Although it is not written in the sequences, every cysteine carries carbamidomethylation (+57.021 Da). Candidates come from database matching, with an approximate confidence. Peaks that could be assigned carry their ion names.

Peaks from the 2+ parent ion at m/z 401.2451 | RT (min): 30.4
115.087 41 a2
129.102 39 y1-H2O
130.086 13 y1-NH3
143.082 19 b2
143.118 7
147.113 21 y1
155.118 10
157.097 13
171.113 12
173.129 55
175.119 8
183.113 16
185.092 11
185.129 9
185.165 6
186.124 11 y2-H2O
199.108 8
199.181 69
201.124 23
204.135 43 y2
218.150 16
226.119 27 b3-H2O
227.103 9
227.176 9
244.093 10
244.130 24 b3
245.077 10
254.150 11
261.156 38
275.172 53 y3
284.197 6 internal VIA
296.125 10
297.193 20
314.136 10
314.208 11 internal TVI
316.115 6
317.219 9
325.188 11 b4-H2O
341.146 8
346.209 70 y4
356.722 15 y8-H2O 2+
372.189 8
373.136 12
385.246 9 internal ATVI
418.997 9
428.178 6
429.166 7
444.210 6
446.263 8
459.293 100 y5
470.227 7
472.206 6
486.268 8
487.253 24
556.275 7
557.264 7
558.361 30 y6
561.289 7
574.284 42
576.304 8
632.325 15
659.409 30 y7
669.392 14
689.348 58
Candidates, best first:
1. AATVIAAGK - 0.99
Modifications: none | Molecular formula: C35H64N10O11 | Theoretical neutral mass: 800.4756 Da | Explained intensity: 46% | Cleavages seen: 7 of 8 | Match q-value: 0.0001 | Observed mass: 800.476 Da
Likely also present: LGADEVAK (2+), giving 171.113 (b2), 218.150 (y2), 317.219 (y3), 446.263 (y4), 561.289 (y5), 632.325 (y6), 689.348 (y7)

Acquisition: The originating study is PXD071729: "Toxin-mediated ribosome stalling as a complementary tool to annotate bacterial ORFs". The material is from Mycobacterium tuberculosis H37Rv. Digestion protease: trypsin. The measurements were made on Orbitrap Eclipse.